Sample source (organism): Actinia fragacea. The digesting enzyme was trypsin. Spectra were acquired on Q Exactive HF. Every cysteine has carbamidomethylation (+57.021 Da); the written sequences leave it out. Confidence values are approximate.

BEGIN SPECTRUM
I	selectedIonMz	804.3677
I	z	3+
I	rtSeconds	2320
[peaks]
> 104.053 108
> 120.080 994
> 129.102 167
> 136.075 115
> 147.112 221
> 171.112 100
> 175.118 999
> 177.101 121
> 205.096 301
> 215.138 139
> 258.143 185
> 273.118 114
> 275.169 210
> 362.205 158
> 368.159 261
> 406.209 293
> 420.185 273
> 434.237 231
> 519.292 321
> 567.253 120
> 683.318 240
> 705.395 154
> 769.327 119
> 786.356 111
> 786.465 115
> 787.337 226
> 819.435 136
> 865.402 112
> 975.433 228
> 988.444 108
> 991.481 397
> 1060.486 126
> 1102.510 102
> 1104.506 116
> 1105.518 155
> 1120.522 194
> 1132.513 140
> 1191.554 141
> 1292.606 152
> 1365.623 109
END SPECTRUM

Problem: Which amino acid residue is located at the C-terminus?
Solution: K, that is, lysine.

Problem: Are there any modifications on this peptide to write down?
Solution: No reportable modification.

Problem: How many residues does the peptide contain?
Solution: 24 residues long.

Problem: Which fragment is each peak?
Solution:
147.112  y1
275.169  y2
406.209  y3
519.292  y4
705.395  y6
819.435  y7
991.481  y9
1120.522  y10
1191.554  y11
1292.606  y12
975.433  y19^2
1060.486  y21^2
1132.513  y23^2
205.096  b2
988.444  b11
129.102  y1-H2O
258.143  y2-NH3
1102.510  y10-H2O
177.101  a2
171.112  int. GI
104.053  Imm-M
120.080  Imm-F

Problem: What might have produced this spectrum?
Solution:
* FGSGIAGSHSSMTAEGDNSVLMQK (99%)

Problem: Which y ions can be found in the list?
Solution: y1, y2, y3, y4, y6, y7, y9, y10, y11, y12, y19, y21 and y23.

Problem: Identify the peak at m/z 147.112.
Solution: The peak at m/z 147.112 comes from y1, that is, the last residue (K), charge 1+.

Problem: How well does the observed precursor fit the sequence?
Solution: theoretical_mz=804.3704; error=-3.3 ppm.